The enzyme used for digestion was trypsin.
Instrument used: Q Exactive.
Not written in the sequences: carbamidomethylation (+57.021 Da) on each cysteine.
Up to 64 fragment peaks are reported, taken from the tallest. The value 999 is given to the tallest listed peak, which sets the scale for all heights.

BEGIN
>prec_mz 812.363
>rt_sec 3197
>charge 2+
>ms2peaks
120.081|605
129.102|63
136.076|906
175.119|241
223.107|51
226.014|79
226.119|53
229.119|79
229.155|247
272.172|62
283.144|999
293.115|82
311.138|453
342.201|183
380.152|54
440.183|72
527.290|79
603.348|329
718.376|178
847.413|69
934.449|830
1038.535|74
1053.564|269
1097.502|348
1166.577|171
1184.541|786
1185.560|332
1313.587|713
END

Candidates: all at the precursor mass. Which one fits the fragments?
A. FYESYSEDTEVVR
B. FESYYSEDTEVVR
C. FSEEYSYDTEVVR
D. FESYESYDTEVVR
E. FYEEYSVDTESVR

(A)

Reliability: 99%
Identified fragments: 120.081 = immonium F, 136.076 = immonium Y, 175.119 = y1+, 229.119 = internal EV, 283.144 = a2+, 293.115 = internal YE, 311.138 = b2+, 440.183 = b3+, 603.348 = y5+, 718.376 = y6+, 847.413 = y7+, 934.449 = y8+, 1097.502 = y9+, 1184.541 = y10+, 1313.587 = y11+